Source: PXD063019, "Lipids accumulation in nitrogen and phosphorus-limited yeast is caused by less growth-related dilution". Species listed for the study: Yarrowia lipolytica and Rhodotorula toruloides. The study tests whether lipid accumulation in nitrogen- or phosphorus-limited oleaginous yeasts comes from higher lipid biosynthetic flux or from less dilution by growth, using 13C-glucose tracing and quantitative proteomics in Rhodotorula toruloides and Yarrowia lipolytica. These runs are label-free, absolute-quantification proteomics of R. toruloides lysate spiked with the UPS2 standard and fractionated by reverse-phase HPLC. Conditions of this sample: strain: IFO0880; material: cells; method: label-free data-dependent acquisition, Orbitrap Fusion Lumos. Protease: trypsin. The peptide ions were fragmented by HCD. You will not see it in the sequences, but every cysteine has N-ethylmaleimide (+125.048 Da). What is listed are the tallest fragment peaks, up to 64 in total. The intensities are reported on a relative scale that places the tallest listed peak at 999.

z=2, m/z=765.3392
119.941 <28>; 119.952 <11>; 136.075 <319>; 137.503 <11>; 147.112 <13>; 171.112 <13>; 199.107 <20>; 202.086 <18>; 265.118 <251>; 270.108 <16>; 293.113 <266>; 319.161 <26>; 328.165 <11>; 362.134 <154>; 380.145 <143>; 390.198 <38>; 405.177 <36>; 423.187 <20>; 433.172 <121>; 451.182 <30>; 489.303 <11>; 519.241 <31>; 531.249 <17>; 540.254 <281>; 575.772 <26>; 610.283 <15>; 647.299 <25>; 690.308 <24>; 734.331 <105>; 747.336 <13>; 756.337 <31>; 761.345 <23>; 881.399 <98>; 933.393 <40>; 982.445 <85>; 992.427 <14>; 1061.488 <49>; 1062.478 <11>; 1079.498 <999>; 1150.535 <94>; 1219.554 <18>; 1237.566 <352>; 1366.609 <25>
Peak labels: y1 +K = 147.112, y3 +GD = 319.161, y4 +A = 390.198, y5 +E = 519.241, y6 +Q = 647.299, y7 +S = 734.331, y8 +F = 881.399, y9 +T = 982.445, y10 +P = 1079.498, y10(2+) = 540.254, y11 +A = 1150.535, y11(2+) = 575.772, y12 +S = 1237.566, y13 +E = 1366.609, b2 +YE = 293.113, b3 +S = 380.145, b4 +A = 451.182, y10-18 = 1061.488, y10-17 = 1062.478, y10-18(2+) = 531.249, y12-18 = 1219.554, y12-18(2+) = 610.283, b3-18 = 362.134, b4-18 = 433.172, a2 = 265.118, a4 = 423.187, parent-18(2+) = 756.337, internal-PT-28 = 171.112, internal-PT = 199.107, internal-PTFSQE = 690.308, immonium Y = 136.075
Possible sequences:
#1 YESAPTFSQEAGDK (0.99)
Monoisotopic mass: 1528.6682 Da; Backbone bonds with an ion: 12 of 13; Neutral mass: 1528.664 Da